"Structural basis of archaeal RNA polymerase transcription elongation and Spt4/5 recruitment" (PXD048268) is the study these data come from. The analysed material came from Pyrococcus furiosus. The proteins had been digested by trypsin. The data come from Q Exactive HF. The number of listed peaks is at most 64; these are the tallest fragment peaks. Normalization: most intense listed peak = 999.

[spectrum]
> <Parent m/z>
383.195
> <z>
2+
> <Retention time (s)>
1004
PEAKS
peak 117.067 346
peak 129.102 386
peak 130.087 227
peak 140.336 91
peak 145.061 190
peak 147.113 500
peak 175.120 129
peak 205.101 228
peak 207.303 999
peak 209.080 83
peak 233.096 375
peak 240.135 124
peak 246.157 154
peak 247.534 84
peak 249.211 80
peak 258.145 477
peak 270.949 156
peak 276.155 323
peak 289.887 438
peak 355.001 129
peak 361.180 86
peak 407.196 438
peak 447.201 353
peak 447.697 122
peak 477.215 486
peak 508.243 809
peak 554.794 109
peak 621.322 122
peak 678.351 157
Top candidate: SGLTMEK
Confidence: 99%
Other candidates: none
Theoretical neutral mass: 764.3738 Da
Explained intensity: 57%
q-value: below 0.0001
Taxon: Pyrococcus furiosus
Residues whose order the peaks leave open: none
Ions assigned: a2 (117.067), y1-H2O (129.102), y1-NH3 (130.087), b2 (145.061), y1 (147.113), int. TM-CO (205.101), int. TM (233.096), b3-H2O (240.135), b3 (258.145), y2 (276.155), y3 (407.196), y4 (508.243), y5 (621.322), y6 (678.351)